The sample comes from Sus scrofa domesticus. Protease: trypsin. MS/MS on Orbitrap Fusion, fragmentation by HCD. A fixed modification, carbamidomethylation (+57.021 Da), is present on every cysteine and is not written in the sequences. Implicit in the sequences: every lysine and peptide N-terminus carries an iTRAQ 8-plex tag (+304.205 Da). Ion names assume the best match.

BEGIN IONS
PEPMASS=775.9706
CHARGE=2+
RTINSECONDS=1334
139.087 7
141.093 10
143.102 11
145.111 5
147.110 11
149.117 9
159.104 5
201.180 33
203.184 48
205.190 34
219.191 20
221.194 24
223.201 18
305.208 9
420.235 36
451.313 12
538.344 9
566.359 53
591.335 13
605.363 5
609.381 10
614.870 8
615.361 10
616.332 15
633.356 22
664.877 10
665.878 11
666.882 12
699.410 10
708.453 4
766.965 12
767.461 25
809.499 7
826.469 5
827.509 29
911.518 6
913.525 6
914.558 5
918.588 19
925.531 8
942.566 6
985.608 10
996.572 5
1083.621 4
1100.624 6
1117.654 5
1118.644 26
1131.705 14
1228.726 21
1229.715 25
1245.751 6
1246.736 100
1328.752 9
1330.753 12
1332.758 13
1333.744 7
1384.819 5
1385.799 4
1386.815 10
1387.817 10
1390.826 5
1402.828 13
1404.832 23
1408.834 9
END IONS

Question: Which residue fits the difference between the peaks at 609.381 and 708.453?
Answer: The residue matching the gap of 99.072 is valine (V), residue mass 99.068.

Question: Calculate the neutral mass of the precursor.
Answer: The calculation (m/z − 1.00728) × 2 returns 1549.927 Da.

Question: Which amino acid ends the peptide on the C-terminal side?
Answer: The residue is lysine (K).

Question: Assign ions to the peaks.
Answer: {"y(8)++": 566.359, "b(1)+": 420.235, "parent-NH3++": 767.461, "b(3)+": 633.356, "y(6)+": 918.588, "b(3)-NH3+": 616.332, "y(8)+": 1131.705, "y(1)+": 451.313, "parent-H2O++": 766.965, "y(3)+": 609.381, "y(2)+": 538.344, "tag ion": 305.208, "b(6)-NH3+": 925.531, "b(8)+": 1100.624, "b(6)+": 942.566, "a(6)+": 914.558, "b(5)-NH3+": 826.469, "b(7)-NH3+": 996.572, "a(3)+": 605.363, "y(4)+": 708.453}

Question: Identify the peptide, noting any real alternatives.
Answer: DGRPLVASK - confident

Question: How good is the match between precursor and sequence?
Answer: Referenced to the computed m/z of 775.9774, the error is -8.7 ppm.